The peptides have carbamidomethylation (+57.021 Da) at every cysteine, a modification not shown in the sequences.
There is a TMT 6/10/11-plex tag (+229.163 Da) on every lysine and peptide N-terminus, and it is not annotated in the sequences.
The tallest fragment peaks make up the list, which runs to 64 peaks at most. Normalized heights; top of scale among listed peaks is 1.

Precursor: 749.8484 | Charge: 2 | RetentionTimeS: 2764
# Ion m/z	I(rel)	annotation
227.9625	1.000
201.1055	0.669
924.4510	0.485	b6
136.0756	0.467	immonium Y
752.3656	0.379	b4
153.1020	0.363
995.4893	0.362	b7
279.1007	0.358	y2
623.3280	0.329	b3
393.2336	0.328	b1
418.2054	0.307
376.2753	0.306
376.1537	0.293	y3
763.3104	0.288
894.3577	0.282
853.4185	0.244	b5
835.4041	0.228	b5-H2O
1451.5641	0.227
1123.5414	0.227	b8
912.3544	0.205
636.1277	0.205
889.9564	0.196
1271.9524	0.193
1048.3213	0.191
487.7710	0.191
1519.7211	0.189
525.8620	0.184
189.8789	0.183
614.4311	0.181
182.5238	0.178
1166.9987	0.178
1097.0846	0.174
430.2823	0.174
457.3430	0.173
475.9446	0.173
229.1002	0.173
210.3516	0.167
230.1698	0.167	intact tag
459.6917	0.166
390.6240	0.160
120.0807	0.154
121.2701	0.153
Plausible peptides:
1. YTEETAAQPME | 0.99
Modifications: only the fixed ones; Theoretical neutral mass: 1497.6860 Da; Bonds covered: 8 of 10; Source protein: GEO07453p1 (RpL26, Q9VVU2); Neutral mass: 1497.682 Da; Specificity: one end was not made by the enzyme

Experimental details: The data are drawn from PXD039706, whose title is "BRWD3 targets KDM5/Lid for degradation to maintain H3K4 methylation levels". The sample derives from Drosophila melanogaster. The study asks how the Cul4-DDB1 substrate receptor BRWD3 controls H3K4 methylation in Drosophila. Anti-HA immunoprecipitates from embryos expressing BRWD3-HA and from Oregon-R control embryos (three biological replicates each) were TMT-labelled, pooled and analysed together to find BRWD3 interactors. Experimental condition: material: embryos; time: 18-24 h after egg laying; extract: anti-HA immunoprecipitation; mixed conditions: BRWD3-HA IP and Oregon-R control IP, 3 replicates each. Protease for the digest: trypsin. MS instrument: Orbitrap Fusion | fragmentation: HCD.